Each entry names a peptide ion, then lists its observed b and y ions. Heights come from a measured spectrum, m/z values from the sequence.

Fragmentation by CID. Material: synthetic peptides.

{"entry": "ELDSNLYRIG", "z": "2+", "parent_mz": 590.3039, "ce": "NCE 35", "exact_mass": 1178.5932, "peaks": [[508.288,999,"y4"],[345.224,563,"y3"],[496.246,510,"b8^2+"],[552.788,361,"b9^2+"],[991.484,319,"b8"],[937.474,276,"y8"],[621.372,255,"y5"],[672.320,191,"b6"],[735.415,170,"y6"],[822.447,159,"y7"],[835.383,117,"b7"],[189.123,96,"y2"],[525.783,96,"y9^2+"],[559.236,96,"b5"],[469.241,85,"y8^2+"],[243.134,53,"b2"],[445.193,32,"b4"],[358.161,21,"b3"],[411.727,21,"y7^2+"],[368.211,11,"y6^2+"]]}

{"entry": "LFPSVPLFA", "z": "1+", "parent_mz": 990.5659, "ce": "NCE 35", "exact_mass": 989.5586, "peaks": [[447.260,999,"y4"],[730.413,939,"y7"],[901.518,280,"b8"],[544.313,190,"b5"],[641.366,90,"b6"],[754.450,80,"b7"],[358.213,70,"b3"],[546.329,50,"y5"],[877.482,10,"y8"]]}

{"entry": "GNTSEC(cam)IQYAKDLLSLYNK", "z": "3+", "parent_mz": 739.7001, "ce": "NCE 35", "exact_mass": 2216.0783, "peaks": [[728.396,999,"y12^2+"],[972.990,599,"y16^2+"],[1023.514,330,"y17^2+"],[864.953,250,"y14^2+"],[929.474,250,"y15^2+"],[624.335,230,"y5"],[664.366,110,"y11^2+"],[797.383,100,"b14^2+"],[424.219,60,"y3"],[784.938,60,"y13^2+"],[537.303,50,"y4"],[547.316,40,"y9^2+"],[965.530,40,"y8"],[582.835,30,"y10^2+"],[649.225,30,"b6"],[684.298,30,"b12^2+"],[850.503,30,"y7"],[261.156,20,"y2"],[273.119,20,"b3"],[489.194,20,"b5"],[626.785,20,"b11^2+"],[840.898,20,"b15^2+"],[890.367,20,"b8"],[897.441,20,"b16^2+"],[1035.994,20,"b18^2+"],[978.972,10,"b17^2+"],[1124.468,10,"b10"]]}

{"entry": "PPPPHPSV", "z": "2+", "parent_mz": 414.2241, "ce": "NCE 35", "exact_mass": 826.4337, "peaks": [[526.277,999,"b5"],[302.171,759,"y3"],[365.698,579,"y7^2+"],[355.685,470,"b7^2+"],[633.336,330,"y6"],[730.388,140,"y7"],[317.171,130,"y6^2+"],[195.113,70,"b2"],[205.118,50,"y2"],[263.642,40,"b5^2+"],[312.169,30,"b6^2+"],[710.362,30,"b7"],[536.283,20,"y5"]]}

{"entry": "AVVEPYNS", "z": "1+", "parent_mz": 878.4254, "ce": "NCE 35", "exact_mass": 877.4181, "peaks": [[480.209,999,"y4"],[773.383,320,"b7"],[609.251,210,"y5"],[708.320,160,"y6"],[659.340,120,"b6"],[383.156,20,"y3"],[399.224,20,"b4"],[807.388,10,"y7"]]}

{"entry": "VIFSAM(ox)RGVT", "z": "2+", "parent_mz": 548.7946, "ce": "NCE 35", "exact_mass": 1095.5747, "peaks": [[489.266,999,"b9^2+"],[884.429,240,"y8"],[442.718,200,"y8^2+"],[737.361,120,"y7"],[977.524,110,"b9"],[432.257,90,"y4"],[439.731,70,"b8^2+"],[213.160,60,"b2"],[518.297,60,"b5"],[579.292,60,"y5"],[878.455,60,"b8"],[650.329,40,"y6"],[360.228,30,"b3"],[369.184,30,"y7^2+"],[447.260,20,"b4"],[499.260,20,"y9^2+"],[821.434,20,"b7"],[665.333,10,"b6"]]}

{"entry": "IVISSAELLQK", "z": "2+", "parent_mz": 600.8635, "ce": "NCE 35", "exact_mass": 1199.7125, "peaks": [[988.567,999,"y9"],[875.483,739,"y8"],[213.160,470,"b2"],[494.787,460,"y9^2+"],[326.244,330,"b3"],[701.419,230,"y6"],[788.451,210,"y7"],[926.556,200,"b9"],[388.255,180,"y3"],[1054.614,180,"b10"],[630.382,170,"y5"],[501.340,160,"y4"],[813.472,140,"b8"],[571.345,110,"b6"],[700.388,110,"b7"],[275.171,90,"y2"],[413.276,60,"b4"],[500.308,50,"b5"],[544.322,30,"y10^2+"],[1087.636,20,"y10"],[438.245,10,"y8^2+"]]}

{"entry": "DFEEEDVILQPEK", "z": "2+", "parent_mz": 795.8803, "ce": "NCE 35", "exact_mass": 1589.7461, "peaks": [[373.208,999,"y3"],[1090.494,989,"b9"],[1218.552,709,"b10"],[977.410,699,"b8"],[501.267,559,"y4"],[614.351,529,"y5"],[727.435,450,"y6"],[864.326,430,"b7"],[941.530,190,"y8"],[1070.573,140,"y9"],[650.230,130,"b5"],[765.257,130,"b6"],[664.833,90,"y11^2+"],[826.503,90,"y7"],[1199.615,90,"y10"],[521.188,60,"b4"],[1444.648,60,"b12"],[392.145,40,"b3"],[263.103,30,"b2"],[1328.658,30,"y11"],[276.155,20,"y2"],[738.367,20,"y12^2+"]]}

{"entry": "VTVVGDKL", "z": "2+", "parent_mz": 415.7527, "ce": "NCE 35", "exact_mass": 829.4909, "peaks": [[630.382,999,"y6"],[531.314,649,"y5"],[432.245,629,"y4"],[201.123,410,"b2"],[399.260,290,"b4"],[350.205,210,"b7^2+"],[699.404,190,"b7"],[315.695,150,"y6^2+"],[300.192,120,"b3"],[731.430,100,"y7"],[132.102,80,"y1"],[571.309,70,"b6"],[260.197,50,"y2"],[375.224,50,"y3"],[366.219,30,"y7^2+"],[456.282,20,"b5"]]}

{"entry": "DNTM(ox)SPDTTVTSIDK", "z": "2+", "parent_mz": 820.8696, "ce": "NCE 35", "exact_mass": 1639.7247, "peaks": [[1076.547,999,"y10"],[1163.579,719,"y11"],[706.335,480,"y13^2+"],[563.304,380,"y5"],[763.420,170,"y7"],[1310.614,140,"y12"],[462.256,130,"y4"],[565.192,130,"b5"],[1078.436,120,"b10"],[662.245,100,"b6"],[864.467,90,"y8"],[478.160,80,"b4"],[1179.483,80,"b11"],[262.140,70,"y2"],[979.367,60,"b9"],[1379.599,60,"b13"],[655.811,50,"y12^2+"],[777.272,50,"b7"],[331.125,40,"b3"],[375.224,40,"y3"],[878.320,40,"b8"],[1266.515,30,"b12"],[1494.626,30,"b14"],[1411.662,20,"y13"],[582.293,10,"y11^2+"]]}